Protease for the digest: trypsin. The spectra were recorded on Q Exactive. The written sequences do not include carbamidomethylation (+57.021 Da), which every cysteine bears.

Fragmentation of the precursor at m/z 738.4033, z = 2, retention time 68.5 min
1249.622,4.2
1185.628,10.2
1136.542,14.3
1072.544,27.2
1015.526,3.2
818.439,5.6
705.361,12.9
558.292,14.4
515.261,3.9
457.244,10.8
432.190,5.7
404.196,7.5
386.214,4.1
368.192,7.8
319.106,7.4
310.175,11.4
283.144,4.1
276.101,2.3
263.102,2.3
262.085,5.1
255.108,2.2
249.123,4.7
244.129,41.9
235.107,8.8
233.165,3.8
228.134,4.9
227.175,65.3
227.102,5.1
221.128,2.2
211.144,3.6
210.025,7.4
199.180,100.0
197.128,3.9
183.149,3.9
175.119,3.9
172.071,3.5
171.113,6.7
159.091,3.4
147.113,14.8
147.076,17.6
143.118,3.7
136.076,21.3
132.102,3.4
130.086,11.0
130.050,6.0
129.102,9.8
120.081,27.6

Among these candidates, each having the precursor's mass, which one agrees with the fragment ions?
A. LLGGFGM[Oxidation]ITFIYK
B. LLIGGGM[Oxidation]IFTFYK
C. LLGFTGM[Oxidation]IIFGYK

B, i.e. LLIGGGM[Oxidation]IFTFYK. Compare the matched b and y ions: 4 for A, 9 for B and 4 for C.

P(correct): 0.99
Peaks accounted for: 120.081 -> imm. F | 129.102 -> y1-18 | 130.086 -> y1-17 | 136.076 -> imm. Y | 143.118 -> int IG-28 | 147.113 -> y1 | 171.113 -> int IG | 172.071 -> int GGG | 199.180 -> a2 | 221.128 -> int FT-28 | 227.175 -> b2 | 228.134 -> int IGG | 249.123 -> int FT | 262.085 -> int GGM[Oxidation] | 310.175 -> y2 | 319.106 -> int GGGM[Oxidation] | 457.244 -> y3 | 558.292 -> y4 | 705.361 -> y5 | 818.439 -> y6 | 1015.526 -> y9-64 | 1072.544 -> y10-64 | 1136.542 -> y10 | 1185.628 -> y11-64 | 1249.622 -> y11